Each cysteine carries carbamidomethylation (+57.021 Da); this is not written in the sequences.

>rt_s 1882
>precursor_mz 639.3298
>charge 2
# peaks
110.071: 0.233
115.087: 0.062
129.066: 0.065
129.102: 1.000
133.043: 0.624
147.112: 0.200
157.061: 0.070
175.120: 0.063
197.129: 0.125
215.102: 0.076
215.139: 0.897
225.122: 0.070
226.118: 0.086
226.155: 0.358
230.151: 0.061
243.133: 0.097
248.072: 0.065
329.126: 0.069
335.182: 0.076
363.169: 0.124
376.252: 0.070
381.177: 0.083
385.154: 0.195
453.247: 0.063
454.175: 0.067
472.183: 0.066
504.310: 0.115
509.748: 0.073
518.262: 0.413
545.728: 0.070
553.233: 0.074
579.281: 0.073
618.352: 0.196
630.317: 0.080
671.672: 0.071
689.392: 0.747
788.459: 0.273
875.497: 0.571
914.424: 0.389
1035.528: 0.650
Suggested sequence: EICSVANGATKK (prob. 99%)
Error: +0.4 ppm | Intensity explained: 74% | Bonds covered: 8 of 11 | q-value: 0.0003
Labelled peaks:
  147.112 y1
  376.252 y3
  504.310 y5
  618.352 y6
  689.392 y7
  788.459 y8
  875.497 y9
  1035.528 y10
  518.262 y10^2
  243.133 b2
  129.102 y1-H2O
  509.748 y10-NH3^2
  225.122 b2-H2O
  385.154 b3-H2O
  472.183 b4-H2O
  215.139 a2
  630.317 parent-H2O^2
  129.066 internal GA
  230.151 internal TK
  133.043 immonium C(cam)

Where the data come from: The protein sample was treated with trypsin for digestion. Acquisition was done on Q Exactive.